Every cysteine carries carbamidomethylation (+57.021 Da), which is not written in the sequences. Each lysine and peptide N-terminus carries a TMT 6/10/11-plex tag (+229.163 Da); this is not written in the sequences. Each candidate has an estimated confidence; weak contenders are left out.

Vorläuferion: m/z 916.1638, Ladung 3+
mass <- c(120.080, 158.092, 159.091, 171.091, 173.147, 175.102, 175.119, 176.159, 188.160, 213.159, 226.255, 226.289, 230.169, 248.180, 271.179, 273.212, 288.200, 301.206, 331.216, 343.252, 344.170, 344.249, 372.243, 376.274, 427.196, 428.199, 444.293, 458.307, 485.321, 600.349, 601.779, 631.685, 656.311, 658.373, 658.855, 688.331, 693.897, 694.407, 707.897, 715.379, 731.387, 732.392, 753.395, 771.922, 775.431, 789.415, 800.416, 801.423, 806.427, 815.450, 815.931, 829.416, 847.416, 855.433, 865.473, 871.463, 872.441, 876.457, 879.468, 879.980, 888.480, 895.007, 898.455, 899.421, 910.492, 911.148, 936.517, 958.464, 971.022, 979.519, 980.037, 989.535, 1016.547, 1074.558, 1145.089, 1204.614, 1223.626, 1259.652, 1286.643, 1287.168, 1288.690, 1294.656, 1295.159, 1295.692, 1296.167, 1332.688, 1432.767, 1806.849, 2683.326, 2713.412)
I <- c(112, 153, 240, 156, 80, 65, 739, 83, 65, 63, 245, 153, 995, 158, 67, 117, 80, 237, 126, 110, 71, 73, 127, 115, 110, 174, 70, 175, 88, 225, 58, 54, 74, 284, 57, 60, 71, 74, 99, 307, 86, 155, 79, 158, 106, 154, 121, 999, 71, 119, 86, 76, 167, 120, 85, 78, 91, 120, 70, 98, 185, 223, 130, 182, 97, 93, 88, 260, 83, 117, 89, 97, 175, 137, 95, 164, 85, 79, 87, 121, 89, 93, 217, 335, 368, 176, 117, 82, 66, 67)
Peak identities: y1 = 175.119 | y2 = 288.200 | y4 = 458.307 | y7 = 789.415 | y8 = 876.457 | y9 = 989.535 | y11 = 1204.614 | y12 = 1332.688 | y14 2+ = 895.007 | y16 2+ = 1016.547 | y20 2+ = 1223.626 | b1 = 301.206 | b2 = 372.243 | b3 = 485.321 | b4 = 600.349 | b5 = 715.379 | b7 = 958.464 | b8 2+ = 658.373 | b9 2+ = 707.897 | b10 2+ = 771.922 | b11 2+ = 815.450 | b12 2+ = 879.468 | b14 2+ = 979.519 | b17 2+ = 1145.089 | y1-NH3 = 158.092 | y2-NH3 = 271.179 | b11-H2O 2+ = 806.427 | b14-NH3 2+ = 971.022 | a1 = 273.212 | a2 = 344.249 | parent-NH3 3+ = 910.492 | intact tag = 230.169
Possible identities:
1. AALDDQDKVQSQLSMAEAVLR | 0.99
Chemical formula: C111[13C]8H202N30[15N]2O39S | Monoisotopic mass: 2745.4737 Da | From protein: FYVE and coiled-coil domain-containing protein 1 (FYCO1, Q9BQS8) | Protein positions: 801-821 | Species: Homo sapiens | Neutral mass: 2745.470 Da

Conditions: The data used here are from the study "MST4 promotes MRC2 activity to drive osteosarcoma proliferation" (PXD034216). The specimen is from Homo sapiens. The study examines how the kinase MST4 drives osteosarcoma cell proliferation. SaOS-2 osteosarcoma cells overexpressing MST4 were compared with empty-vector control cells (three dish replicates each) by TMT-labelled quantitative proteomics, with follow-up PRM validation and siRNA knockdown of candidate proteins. Sample details: strain: SaOS-2; material: osteosarcoma cells; tmt mix: MST4 overexpression and empty vector control, three replicates each. The digesting enzyme was trypsin. For these measurements the instrument was Orbitrap Fusion and fragmentation was done by HCD.